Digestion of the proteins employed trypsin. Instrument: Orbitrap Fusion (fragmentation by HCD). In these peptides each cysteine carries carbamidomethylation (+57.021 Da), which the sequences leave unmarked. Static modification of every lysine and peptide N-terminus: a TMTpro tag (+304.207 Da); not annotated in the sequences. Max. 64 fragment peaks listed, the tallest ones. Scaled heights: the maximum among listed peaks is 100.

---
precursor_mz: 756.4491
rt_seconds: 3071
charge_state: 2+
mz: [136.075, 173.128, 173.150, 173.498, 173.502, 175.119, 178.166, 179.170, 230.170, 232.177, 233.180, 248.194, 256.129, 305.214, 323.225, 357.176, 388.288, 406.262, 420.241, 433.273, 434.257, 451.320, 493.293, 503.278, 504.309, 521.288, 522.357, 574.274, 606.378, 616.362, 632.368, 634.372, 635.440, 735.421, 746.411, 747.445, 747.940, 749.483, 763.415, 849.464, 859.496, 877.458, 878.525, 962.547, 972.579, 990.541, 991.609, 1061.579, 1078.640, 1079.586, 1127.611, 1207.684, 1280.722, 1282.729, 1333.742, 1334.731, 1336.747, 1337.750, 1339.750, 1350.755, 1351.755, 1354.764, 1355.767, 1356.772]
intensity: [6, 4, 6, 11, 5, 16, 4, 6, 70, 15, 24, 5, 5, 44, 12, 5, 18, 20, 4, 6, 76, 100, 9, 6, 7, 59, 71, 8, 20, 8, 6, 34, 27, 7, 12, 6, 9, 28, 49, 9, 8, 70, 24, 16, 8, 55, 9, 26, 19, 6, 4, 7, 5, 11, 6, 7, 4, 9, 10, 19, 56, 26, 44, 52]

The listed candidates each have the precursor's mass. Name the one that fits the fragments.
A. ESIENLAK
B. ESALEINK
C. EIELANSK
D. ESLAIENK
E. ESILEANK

ESIENLAK (A). How many b and y ions does each candidate match? 14 for A, 6 for B, 4 for C, 8 for D and 9 for E.

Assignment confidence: 0.99
Interpreted peaks: y1 (451.320) | b1 (434.257) | y2 (522.357) | b5 (877.458) | b2 (521.288) | b6 (990.541) | b4 (763.415) | tag ion (305.214) | b3 (634.372) | y4 (749.483) | y3 (635.440) | b7 (1061.579) | y5 (878.525) | a1 (406.262) | a3 (606.378) | y7 (1078.640) | a6 (962.547) | parent-NH3 2+ (747.940) | a2 (493.293) | a5 (849.464) | y6 (991.609) | b3-H2O (616.362) | a4 (735.421) | parent-H2O 2+ (747.445) | b2-H2O (503.278) | int(IEN) (357.176)